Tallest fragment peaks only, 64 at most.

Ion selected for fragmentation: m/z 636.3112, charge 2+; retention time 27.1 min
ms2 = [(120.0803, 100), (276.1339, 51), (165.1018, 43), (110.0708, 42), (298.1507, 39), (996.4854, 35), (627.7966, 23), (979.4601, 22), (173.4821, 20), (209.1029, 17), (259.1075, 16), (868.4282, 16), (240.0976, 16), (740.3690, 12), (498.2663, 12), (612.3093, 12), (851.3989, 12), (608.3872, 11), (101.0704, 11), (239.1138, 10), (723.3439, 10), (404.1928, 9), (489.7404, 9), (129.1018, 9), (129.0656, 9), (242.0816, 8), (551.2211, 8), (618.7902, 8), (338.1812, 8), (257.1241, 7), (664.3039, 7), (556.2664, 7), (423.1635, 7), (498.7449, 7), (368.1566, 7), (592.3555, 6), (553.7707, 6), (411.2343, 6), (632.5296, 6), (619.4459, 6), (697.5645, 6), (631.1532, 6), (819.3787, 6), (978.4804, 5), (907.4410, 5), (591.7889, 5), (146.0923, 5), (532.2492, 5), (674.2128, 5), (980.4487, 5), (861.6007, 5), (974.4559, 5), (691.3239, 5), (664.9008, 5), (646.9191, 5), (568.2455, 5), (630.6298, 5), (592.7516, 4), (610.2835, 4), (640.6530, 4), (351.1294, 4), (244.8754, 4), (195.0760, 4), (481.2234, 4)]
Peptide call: FQQQQNSIHAA
Estimated confidence: very strong
Modified residues: none; Theoretical neutral mass: 1270.6054 Da; Share of listed intensity explained: 64%; Bond coverage: 9 of 10; Organism: Homo sapiens; Observed mass: 1270.608 Da; Stretches of unproven order: F1-Q2
Ion assignments: 101.0704 is immonium Q, 110.0708 is immonium H, 120.0803 is immonium F, 209.1029 is HA internal, 257.1241 is QQ internal, 259.1075 is b2-17, 276.1339 is b2, 298.1507 is y3, 338.1812 is SIH internal, 404.1928 is b3, 411.2343 is y4, 489.7404 is y9-18^2, 498.2663 is y5, 498.7449 is y9^2, 532.2492 is b4, 553.7707 is y10-18^2, 556.2664 is b9^2, 591.7889 is b10^2, 612.3093 is y6, 627.7966 is p-17^2, 723.3439 is y7-17, 740.3690 is y7, 851.3989 is y8-17, 868.4282 is y8, 978.4804 is y9-18, 979.4601 is y9-17, 996.4854 is y9

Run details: Organism: Homo sapiens. A protease was not used on the sample before the peptides were measured. Acquisition details: instrument Orbitrap Fusion, fragmentation HCD.